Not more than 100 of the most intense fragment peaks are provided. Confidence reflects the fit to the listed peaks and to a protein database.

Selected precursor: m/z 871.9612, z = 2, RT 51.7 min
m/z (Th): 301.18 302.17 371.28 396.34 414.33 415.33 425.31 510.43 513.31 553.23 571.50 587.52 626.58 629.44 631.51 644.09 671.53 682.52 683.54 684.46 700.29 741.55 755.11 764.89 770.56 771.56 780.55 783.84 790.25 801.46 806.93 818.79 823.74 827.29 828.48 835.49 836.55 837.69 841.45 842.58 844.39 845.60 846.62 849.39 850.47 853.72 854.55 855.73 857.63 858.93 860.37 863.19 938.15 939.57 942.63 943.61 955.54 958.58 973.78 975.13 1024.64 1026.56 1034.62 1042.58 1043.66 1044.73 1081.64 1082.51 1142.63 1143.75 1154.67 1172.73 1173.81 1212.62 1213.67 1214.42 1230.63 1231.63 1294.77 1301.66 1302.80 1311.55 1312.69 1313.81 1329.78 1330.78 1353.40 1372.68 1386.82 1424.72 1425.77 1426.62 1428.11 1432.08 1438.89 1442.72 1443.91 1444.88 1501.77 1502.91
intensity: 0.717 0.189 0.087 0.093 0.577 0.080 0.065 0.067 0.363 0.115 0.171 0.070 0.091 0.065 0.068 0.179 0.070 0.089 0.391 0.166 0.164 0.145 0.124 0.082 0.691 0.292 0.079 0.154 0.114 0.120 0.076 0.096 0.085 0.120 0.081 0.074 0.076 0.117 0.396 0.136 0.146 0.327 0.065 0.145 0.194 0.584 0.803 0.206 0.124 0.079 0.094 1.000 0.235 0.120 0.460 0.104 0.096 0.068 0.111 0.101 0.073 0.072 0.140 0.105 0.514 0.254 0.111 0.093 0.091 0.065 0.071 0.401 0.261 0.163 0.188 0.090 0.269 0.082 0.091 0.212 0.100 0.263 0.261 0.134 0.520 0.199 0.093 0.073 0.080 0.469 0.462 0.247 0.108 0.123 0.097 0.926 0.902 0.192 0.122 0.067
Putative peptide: QLEAEETTASGIVLPGK
Match confidence: 99%
PTMs: none
Calculated monoisotopic mass: 1741.9098 Da
Error: -1.1 ppm
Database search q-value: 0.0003
Residues the ladder does not order: Q1-L2, P15-K17
Labelled peaks:
- 301.18: y3 +PGK
- 414.33: y4 +L
- 513.31: y5 +V
- 626.58: y6 +I
- 683.54: y7 +G
- 770.56: y8 +S
- 841.45: y9 +A
- 942.63: y10 +T
- 1043.66: y11 +T
- 1172.73: y12 +E
- 1301.66: y13 +E
- 1372.68: y14 +A
- 1501.77: y15 +E
- 371.28: b3 +QLE
- 700.29: b6 +AEE
- 801.46: b7 +T
- 1230.63: b12
- 1329.78: b13 +V
- 1442.72: b14 +L
- 396.34: y4-H2O
- 1026.56: y11-NH3
- 1154.67: y12-H2O
- 425.31: b4-NH3
- 553.23: b5-H2O
- 955.54: b9-H2O
- 1042.58: b10-H2O
- 1212.62: b12-H2O
- 1213.67: b12-NH3
- 1424.72: b14-H2O
- 863.19: precursor-H2O++
- 415.33: y4 iso1
- 684.46: y7 iso1
- 771.56: y8 iso1
- 842.58: y9 iso1
- 943.61: y10 iso1
- 1044.73: y11 iso1
- 1173.81: y12 iso1
- 1231.63: b12 iso1
- 1302.80: y13 iso1
- 1330.78: b13 iso1
- 1425.77: b14-H2O iso1
- 1443.91: b14 iso1
- 1502.91: y15 iso1

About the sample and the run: Peptides were produced with trypsin as the protease. The technique used to fragment the peptides was CID. Fragments were measured at unit resolution, so match them within 0.5 m/z.